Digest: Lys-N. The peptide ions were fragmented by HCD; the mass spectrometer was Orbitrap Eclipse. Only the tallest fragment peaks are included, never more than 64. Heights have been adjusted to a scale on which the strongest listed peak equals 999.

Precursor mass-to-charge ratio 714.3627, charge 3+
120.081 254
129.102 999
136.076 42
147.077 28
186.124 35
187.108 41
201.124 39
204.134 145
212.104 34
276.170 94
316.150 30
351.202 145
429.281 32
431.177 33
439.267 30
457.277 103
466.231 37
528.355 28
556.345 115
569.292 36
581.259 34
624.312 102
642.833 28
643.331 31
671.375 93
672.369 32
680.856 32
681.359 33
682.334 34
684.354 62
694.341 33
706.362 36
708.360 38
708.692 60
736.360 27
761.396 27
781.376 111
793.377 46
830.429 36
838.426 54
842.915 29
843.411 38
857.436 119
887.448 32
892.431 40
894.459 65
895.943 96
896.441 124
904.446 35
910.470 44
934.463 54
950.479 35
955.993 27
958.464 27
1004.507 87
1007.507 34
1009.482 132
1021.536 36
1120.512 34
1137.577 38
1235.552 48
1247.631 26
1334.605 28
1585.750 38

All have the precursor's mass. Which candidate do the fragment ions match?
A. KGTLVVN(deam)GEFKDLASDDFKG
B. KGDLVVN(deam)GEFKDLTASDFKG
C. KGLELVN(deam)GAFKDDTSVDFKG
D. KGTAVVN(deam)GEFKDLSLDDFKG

D, i.e. KGTAVVN(deam)GEFKDLSLDDFKG. Matched b and y ions per candidate: 7 for A, 6 for B, 7 for C and 26 for D.

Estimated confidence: 98%
Assigned peaks: 120.081 [imm(F)]; 186.124 [b2]; 187.108 [y2-NH3]; 201.124 [internal LS]; 204.134 [y2]; 276.170 [internal FK]; 316.150 [internal DLS]; 351.202 [y3]; 429.281 [a5]; 431.177 [internal SLDD]; 439.267 [b5-H2O]; 457.277 [b5]; 466.231 [y4]; 556.345 [b6]; 569.292 [y10++]; 581.259 [y5]; 624.312 [b12++]; 642.833 [y11++]; 643.331 [y11++ isotope]; 671.375 [b7]; 680.856 [b13++]; 681.359 [b13++ isotope]; 694.341 [y6]; 708.360 [parent-H2O+++]; 708.692 [parent-NH3+++]; 781.376 [y7]; 793.377 [y14++]; 838.426 [b16++]; 842.915 [y15++]; 843.411 [y15++ isotope]; 857.436 [b9]; 892.431 [y16++]; 894.459 [y8]; 895.943 [b17++]; 896.441 [b17++ isotope]; 1004.507 [b10]; 1009.482 [y9]; 1137.577 [y10]; 1247.631 [b12]; 1585.750 [y14]